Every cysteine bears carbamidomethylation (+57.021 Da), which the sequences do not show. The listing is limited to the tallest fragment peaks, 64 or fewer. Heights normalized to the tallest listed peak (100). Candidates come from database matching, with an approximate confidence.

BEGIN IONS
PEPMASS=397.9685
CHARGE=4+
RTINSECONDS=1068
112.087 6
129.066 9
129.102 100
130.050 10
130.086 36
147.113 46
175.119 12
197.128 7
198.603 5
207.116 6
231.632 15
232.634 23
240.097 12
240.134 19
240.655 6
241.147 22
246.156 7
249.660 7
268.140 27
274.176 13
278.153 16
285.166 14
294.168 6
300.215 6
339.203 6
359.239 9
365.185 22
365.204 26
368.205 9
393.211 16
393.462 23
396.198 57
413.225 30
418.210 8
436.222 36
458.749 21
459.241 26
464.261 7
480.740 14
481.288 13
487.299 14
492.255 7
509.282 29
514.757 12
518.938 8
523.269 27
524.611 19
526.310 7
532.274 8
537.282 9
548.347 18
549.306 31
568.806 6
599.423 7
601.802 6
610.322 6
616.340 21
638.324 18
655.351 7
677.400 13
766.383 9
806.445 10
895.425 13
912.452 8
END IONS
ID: QRQIEQEKLASMK
Match confidence: 99%
Modified residues: none
Chemical formula: C66H117N21O22S
Monoisotopic mass: 1587.8403 Da
Error: +2.9 ppm
Bonds covered: 11 of 12
Source protein: Serine/arginine repetitive matrix protein 1 (SRRM1, Q8IYB3)
Protein's organism: Homo sapiens
Precursor neutral mass: 1587.845 Da
Annotation: y1-H2O at 129.102, b3-NH3 at 396.198, y1 at 147.113, y4 at 436.222, y1-NH3 at 130.086, y5 at 549.306, b3 at 413.225, b4-NH3 at 509.282, b2-NH3 at 268.140, y9-H2O++ at 523.269, y8-NH3++ at 459.241, parent-H2O++++ at 393.462, y3 at 365.185, y8-H2O++ at 458.749, b5-NH3 at 638.324, y2 at 278.153, b2 at 285.166, b7-NH3 at 895.425, y6 at 677.400, y7 at 806.445, b6-NH3 at 766.383, y9++ at 532.274, y4-H2O at 418.210, b7 at 912.452, b4 at 526.310, b5 at 655.351, b3++ at 207.116, y6++ at 339.203, imm(R-NH3) at 112.087, b9-NH3++ at 568.806, b3-NH3++ at 198.603

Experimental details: Source organism: Homo sapiens. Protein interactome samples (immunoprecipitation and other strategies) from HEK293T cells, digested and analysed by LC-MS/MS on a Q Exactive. Sample conditions: strain: HEK293T; material: cells. The digestion used trypsin. Note that fragmentation was by HCD.